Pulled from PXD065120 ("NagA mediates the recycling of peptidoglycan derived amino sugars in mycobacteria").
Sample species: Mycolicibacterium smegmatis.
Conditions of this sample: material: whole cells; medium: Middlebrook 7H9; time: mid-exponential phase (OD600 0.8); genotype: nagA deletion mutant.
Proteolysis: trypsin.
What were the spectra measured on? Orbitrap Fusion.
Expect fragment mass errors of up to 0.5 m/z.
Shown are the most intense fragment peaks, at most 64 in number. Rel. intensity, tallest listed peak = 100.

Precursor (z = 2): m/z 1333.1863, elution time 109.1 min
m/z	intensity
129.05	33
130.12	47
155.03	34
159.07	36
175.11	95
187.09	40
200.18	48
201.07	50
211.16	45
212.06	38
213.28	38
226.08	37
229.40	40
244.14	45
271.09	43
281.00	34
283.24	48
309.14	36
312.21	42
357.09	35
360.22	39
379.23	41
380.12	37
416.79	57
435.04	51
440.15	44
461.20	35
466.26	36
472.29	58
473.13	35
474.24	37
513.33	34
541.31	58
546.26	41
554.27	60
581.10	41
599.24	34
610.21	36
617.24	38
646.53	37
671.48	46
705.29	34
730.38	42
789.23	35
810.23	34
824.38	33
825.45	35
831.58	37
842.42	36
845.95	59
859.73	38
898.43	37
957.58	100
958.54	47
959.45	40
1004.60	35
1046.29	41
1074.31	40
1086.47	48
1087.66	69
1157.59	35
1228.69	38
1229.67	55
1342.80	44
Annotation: 155.03 -> b2, 175.11 -> y1, 671.48 -> y13^2, 789.23 -> y7, 957.58 -> y9, 958.54 -> y9 iso1, 1086.47 -> y10, 1157.59 -> y11, 1228.69 -> y12
ID: GPGVNPFGDEALAVLAAEPAMAGILER (very likely, 90%)
Calculated monoisotopic mass: 2664.3581 Da
Mass error: -0.0 ppm
Bond coverage: 8 of 26
Precursor neutral mass: 2664.358 Da
Stretches of unproven order: G1-P2, G3-V14, P19-A20, M21-E26